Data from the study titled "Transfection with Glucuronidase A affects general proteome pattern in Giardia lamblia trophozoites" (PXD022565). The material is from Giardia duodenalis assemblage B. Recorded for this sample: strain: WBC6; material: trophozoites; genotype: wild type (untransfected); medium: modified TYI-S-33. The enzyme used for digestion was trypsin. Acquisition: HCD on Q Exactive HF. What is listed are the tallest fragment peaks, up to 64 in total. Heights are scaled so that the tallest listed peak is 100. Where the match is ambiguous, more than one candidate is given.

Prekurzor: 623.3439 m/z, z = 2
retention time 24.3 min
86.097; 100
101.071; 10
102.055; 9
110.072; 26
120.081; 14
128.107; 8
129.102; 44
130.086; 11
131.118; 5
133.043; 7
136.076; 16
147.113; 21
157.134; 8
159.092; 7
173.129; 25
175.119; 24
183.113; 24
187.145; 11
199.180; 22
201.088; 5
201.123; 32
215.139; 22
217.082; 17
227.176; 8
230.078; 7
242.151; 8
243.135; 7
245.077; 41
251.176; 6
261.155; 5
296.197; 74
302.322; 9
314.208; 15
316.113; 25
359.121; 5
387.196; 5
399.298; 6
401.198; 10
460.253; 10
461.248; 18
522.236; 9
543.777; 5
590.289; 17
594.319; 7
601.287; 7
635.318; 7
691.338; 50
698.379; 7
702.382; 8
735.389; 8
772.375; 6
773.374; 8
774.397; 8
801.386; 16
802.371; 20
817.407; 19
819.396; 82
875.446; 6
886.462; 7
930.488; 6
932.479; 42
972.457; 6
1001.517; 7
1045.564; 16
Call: VTLIQTESAQR
Estimated confidence: 99%
Modified residues: none
Chemical formula: C52H92N16O19
Monoisotopic mass: 1244.6725 Da
Source protein: Protein 21.1 (QR46_3049, A0A132NSK2)
Residues: 403-413
Measured neutral mass: 1244.673 Da
Peak labels:
ion	m/z
immonium L/I	86.097
immonium Q	101.071
immonium E	102.055
a(2)	173.129
y(1)	175.119
b(2)-18	183.113
int TL-28	187.145
int LI-28	199.180
b(2)	201.123
int TL	215.139
int ES	217.082
int LI	227.176
int IQ	242.151
b(3)-18	296.197
b(3)	314.208
y(7)-18(2+)	401.198
y(4)	461.248
y(5)	590.289
y(6)	691.338
y(7)-18	801.386
y(7)-17	802.371
y(7)	819.396
y(8)	932.479
y(9)	1045.564